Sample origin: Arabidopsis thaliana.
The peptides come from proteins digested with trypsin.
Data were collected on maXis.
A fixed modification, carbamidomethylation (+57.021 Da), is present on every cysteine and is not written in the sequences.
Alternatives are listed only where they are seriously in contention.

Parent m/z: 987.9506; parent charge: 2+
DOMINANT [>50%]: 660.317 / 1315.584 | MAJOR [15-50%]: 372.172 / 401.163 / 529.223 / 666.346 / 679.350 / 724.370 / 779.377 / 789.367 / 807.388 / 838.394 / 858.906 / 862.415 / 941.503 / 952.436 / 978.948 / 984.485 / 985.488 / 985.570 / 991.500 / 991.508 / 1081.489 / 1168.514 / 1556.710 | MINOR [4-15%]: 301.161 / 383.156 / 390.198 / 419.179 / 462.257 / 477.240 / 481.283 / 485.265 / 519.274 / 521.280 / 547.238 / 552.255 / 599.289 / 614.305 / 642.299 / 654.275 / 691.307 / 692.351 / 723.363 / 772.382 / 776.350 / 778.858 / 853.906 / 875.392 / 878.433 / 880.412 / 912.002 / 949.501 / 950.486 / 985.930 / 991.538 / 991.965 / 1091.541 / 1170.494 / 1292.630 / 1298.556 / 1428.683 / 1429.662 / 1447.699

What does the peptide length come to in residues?
It has 18 residues.

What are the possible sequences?
DTTTQLFSENN[Deamidated]GFGSIDK
P(correct): 98%

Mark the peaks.
401.16 = b4-H2O, 419.18 = b4, 462.26 = y4, 519.27 = y5, 529.22 = b5-H2O, 547.24 = b5, 642.30 = b6-H2O, 660.32 = b6, 666.35 = y6, 723.36 = y7, 778.86 = y14(2+), 789.37 = b7-H2O, 807.39 = b7, 838.39 = y8, 952.44 = y9, 978.95 = prec-H2O(2+), 1081.49 = y10, 1168.51 = y11, 1298.56 = y12-NH3, 1315.58 = y12, 1428.68 = y13, 1556.71 = y14

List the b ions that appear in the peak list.
b4, b5, b6 and b7.

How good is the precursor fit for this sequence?
theoretical_mz=987.9500; error=+0.6 ppm.

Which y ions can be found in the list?
y4, y5, y6, y7, y8, y9, y10, y11, y12, y13 and y14.